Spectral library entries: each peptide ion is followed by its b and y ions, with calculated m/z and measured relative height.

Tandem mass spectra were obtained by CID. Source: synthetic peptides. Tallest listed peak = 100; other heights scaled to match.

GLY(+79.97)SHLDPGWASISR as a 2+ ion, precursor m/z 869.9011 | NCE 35
	262.151, Intensität 4 (y2)
	375.235, Intensität 3 (y3)
	414.142, Intensität 7 (b3)
	433.676, Intensität 2 (b7(2+))
	462.267, Intensität 16 (y4)
	482.202, Intensität 2 (b8(2+))
	501.174, Intensität 6 (b4)
	510.713, Intensität 2 (b9(2+))
	533.304, Intensität 21 (y5)
	551.288, Intensität 2 (y10(2+))
	603.753, Intensität 5 (b10(2+))
	619.817, Intensität 23 (y11(2+))
	638.233, Intensität 36 (b5)
	639.271, Intensität 9 (b11(2+))
	663.333, Intensität 10 (y12(2+))
	719.383, Intensität 10 (y6)
	739.329, Intensität 4 (b13(2+))
	751.317, Intensität 100 (b6)
	776.405, Intensität 17 (y7)
	782.845, Intensität 12 (b14(2+))
	784.848, Intensität 29 (y13(2+))
	841.390, Intensität 21 (y14(2+))
	873.458, Intensität 36 (y8)
	963.397, Intensität 3 (b8)
	988.485, Intensität 83 (y9)
	1020.419, Intensität 8 (b9)
	1101.569, Intensität 31 (y10)
	1206.498, Intensität 21 (b10)
	1238.628, Intensität 12 (y11)
	1277.535, Intensität 15 (b11)
	1325.660, Intensität 16 (y12)
	1364.567, Intensität 2 (b12)
	1477.651, Intensität 7 (b13)
	1564.683, Intensität 4 (b14)
	1568.689, Intensität 1 (y13)

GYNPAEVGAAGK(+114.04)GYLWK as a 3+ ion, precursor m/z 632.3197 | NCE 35
	221.092, Intensität 8 (b2)
	333.192, Intensität 1 (y2)
	335.135, Intensität 7 (b3)
	432.188, Intensität 1 (b4)
	483.264, Intensität 2 (y7(2+))
	503.225, Intensität 1 (b5)
	518.782, Intensität 2 (y8(2+))
	554.301, Intensität 2 (y9(2+))
	582.812, Intensität 8 (y10(2+))
	609.340, Intensität 2 (y4)
	615.299, Intensität 4 (b12(2+))
	666.361, Intensität 3 (y5)
	696.867, Intensität 5 (y12(2+))
	731.336, Intensität 3 (b7)
	732.386, Intensität 5 (y13(2+))
	780.912, Intensität 100 (y14(2+))
	781.884, Intensität 89 (b15(2+))
	837.934, Intensität 79 (y15(2+))
	874.923, Intensität 2 (b16(2+))
	965.520, Intensität 1 (y7)

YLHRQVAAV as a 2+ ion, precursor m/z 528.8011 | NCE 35
	189.123, Intensität 3 (y2)
	260.160, Intensität 2 (y3)
	277.155, Intensität 2 (b2)
	349.690, Intensität 2 (b5(2+))
	390.727, Intensität 32 (y7(2+))
	399.224, Intensität 13 (b6(2+))
	414.214, Intensität 6 (b3)
	434.743, Intensität 53 (b7(2+))
	447.269, Intensität 4 (y8(2+))
	470.262, Intensität 100 (b8(2+))
	487.287, Intensität 5 (y5)
	570.315, Intensität 2 (b4)
	643.389, Intensität 7 (y6)
	698.373, Intensität 3 (b5)
	780.448, Intensität 9 (y7)
	797.442, Intensität 11 (b6)
	868.479, Intensität 6 (b7)
	939.516, Intensität 1 (b8)

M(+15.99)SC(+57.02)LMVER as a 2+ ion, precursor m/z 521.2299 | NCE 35
	175.119, Intensität 14 (y1)
	235.075, Intensität 25 (b2)
	304.162, Intensität 68 (y2)
	395.105, Intensität 46 (b3)
	403.230, Intensität 89 (y3)
	404.196, Intensität 25 (y6(2+))
	447.712, Intensität 4 (y7(2+))
	508.189, Intensität 25 (b4)
	534.270, Intensität 100 (y4)
	639.230, Intensität 25 (b5)
	647.354, Intensität 62 (y5)
	738.298, Intensität 25 (b6)
	807.385, Intensität 86 (y6)
	867.341, Intensität 16 (b7)
	894.417, Intensität 29 (y7)

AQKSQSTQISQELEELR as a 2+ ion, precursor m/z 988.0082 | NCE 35
	288.203, Intensität 4 (y2)
	328.198, Intensität 2 (b3)
	415.230, Intensität 5 (b4)
	417.246, Intensität 11 (y3)
	543.289, Intensität 7 (b5)
	546.288, Intensität 12 (y4)
	630.321, Intensität 5 (b6)
	659.372, Intensität 22 (y5)
	731.368, Intensität 4 (b7)
	788.415, Intensität 20 (y6)
	824.413, Intensität 5 (y14(2+))
	859.427, Intensität 9 (b8)
	888.460, Intensität 90 (y15(2+))
	900.952, Intensität 2 (b16(2+))
	916.473, Intensität 18 (y7)
	952.490, Intensität 7 (y16(2+))
	972.511, Intensität 23 (b9)
	1003.505, Intensität 100 (y8)
	1059.543, Intensität 5 (b10)
	1116.589, Intensität 44 (y9)
	1187.601, Intensität 8 (b11)
	1244.648, Intensität 30 (y10)
	1316.644, Intensität 10 (b12)
	1345.696, Intensität 30 (y11)
	1429.728, Intensität 8 (b13)
	1432.728, Intensität 41 (y12)
	1558.771, Intensität 10 (b14)
	1560.786, Intensität 19 (y13)
	1647.818, Intensität 46 (y14)
	1687.813, Intensität 9 (b15)
	1775.913, Intensität 4 (y15)
	1800.897, Intensität 6 (b16)

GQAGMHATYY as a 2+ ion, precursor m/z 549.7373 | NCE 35
	182.081, Intensität 38 (y1)
	186.087, Intensität 16 (b2)
	257.124, Intensität 10 (b3)
	314.146, Intensität 2 (b4)
	345.145, Intensität 60 (y2)
	393.168, Intensität 2 (y6(2+))
	445.186, Intensität 20 (b5)
	446.192, Intensität 8 (y3)
	457.197, Intensität 6 (y8(2+))
	459.200, Intensität 42 (b9(2+))
	517.229, Intensität 5 (y4)
	521.227, Intensität 3 (y9(2+))
	582.245, Intensität 5 (b6)
	653.282, Intensität 8 (b7)
	654.288, Intensität 12 (y5)
	754.330, Intensität 73 (b8)
	785.329, Intensität 5 (y6)
	842.350, Intensität 27 (y7)
	913.387, Intensität 51 (y8)
	917.393, Intensität 100 (b9)

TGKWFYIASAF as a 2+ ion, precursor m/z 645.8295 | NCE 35
	237.123, Intensität 16 (y2)
	287.171, Intensität 8 (b3)
	310.663, Intensität 2 (b5(2+))
	324.155, Intensität 12 (y3)
	395.193, Intensität 31 (y4)
	448.737, Intensität 2 (b7(2+))
	473.251, Intensität 11 (b4)
	484.255, Intensität 13 (b8(2+))
	508.277, Intensität 29 (y5)
	527.771, Intensität 19 (b9(2+))
	563.290, Intensität 50 (b10(2+))
	566.795, Intensität 7 (y9(2+))
	595.306, Intensität 12 (y10(2+))
	620.319, Intensität 55 (b5)
	671.340, Intensität 31 (y6)
	783.382, Intensität 41 (b6)
	818.408, Intensität 10 (y7)
	896.466, Intensität 100 (b7)
	967.504, Intensität 57 (b8)
	1004.488, Intensität 8 (y8)
	1054.536, Intensität 33 (b9)
	1125.573, Intensität 19 (b10)
	1132.583, Intensität 2 (y9)

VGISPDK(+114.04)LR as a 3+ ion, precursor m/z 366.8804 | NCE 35
	157.097, Intensität 9 (b2)
	175.119, Intensität 5 (y1)
	265.674, Intensität 11 (y3(2+))
	270.181, Intensität 4 (b3)
	288.203, Intensität 14 (y2)
	323.188, Intensität 4 (y4(2+))
	357.213, Intensität 12 (b4)
	371.714, Intensität 23 (y5(2+))
	406.219, Intensität 8 (b7(2+))
	415.230, Intensität 47 (y6(2+))
	462.761, Intensität 6 (b8(2+))
	471.772, Intensität 35 (y7(2+))
	500.283, Intensität 100 (y8(2+))
	530.341, Intensität 7 (y3)
	569.293, Intensität 3 (b6)
	645.368, Intensität 3 (y4)
	742.421, Intensität 7 (y5)
	829.453, Intensität 2 (y6)

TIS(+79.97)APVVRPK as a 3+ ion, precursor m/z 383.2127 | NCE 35
	147.113, Intensität 2 (y1)
	215.139, Intensität 28 (b2)
	244.166, Intensität 3 (y2)
	250.171, Intensität 2 (y4(2+))
	299.705, Intensität 1 (y5(2+))
	348.232, Intensität 26 (y6(2+))
	400.267, Intensität 5 (y3)
	453.174, Intensität 3 (b4)
	467.250, Intensität 100 (y8(2+))
	499.335, Intensität 9 (y4)
	501.263, Intensität 2 (b9(2+))
	523.792, Intensität 2 (y9(2+))
	598.404, Intensität 3 (y5)
	695.456, Intensität 1 (y6)